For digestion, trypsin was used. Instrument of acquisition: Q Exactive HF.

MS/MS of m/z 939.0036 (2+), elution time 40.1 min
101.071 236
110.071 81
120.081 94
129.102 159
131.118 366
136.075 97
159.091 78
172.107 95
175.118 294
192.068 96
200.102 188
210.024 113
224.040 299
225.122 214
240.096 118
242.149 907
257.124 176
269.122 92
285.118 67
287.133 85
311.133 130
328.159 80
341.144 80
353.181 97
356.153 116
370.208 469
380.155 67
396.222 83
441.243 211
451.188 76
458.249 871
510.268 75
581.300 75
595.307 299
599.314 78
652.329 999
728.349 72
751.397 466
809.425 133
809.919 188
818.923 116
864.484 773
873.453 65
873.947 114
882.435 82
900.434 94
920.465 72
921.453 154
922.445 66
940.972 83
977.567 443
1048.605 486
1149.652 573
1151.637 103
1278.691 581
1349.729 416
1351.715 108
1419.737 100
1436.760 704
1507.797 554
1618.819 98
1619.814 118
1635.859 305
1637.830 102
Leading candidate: LQQASAETAILVGHPWR
How sure: near certain, 99%
Could also be: none in contention
Chemical formula: C84H133N25O24
Calculated monoisotopic mass: 1875.9955 Da
Error: -1.5 ppm
Share of listed intensity explained: 81%
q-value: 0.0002
Observed mass: 1875.993 Da
Order not fixed by the main ion series: L1-Q2, P15-W16
Peak identities: [(175.118, "y1"), (458.249, "y3"), (595.307, "y4"), (652.329, "y5"), (751.397, "y6"), (864.484, "y7"), (977.567, "y8"), (1048.605, "y9"), (1149.652, "y10"), (1278.691, "y11"), (1349.729, "y12"), (1436.760, "y13"), (1507.797, "y14"), (1635.859, "y15"), (242.149, "b2"), (370.208, "b3"), (441.243, "b4"), (599.314, "b6"), (728.349, "b7"), (900.434, "b9"), (1618.819, "y15-NH3"), (809.425, "y15-H2O++"), (809.919, "y15-NH3++"), (873.453, "y16-H2O++"), (873.947, "y16-NH3++"), (225.122, "b2-NH3"), (353.181, "b3-NH3"), (510.268, "b5-H2O"), (581.300, "b6-H2O"), (882.435, "b9-H2O"), (172.107, "internal-QA-CO"), (200.102, "internal-QA"), (257.124, "internal-QQ"), (269.122, "internal-QAS-H2O"), (287.133, "internal-QAS"), (328.159, "internal-QQA"), (101.071, "imm Q"), (110.071, "imm H"), (159.091, "imm W"), (1619.814, "y15-NH3 isotope")]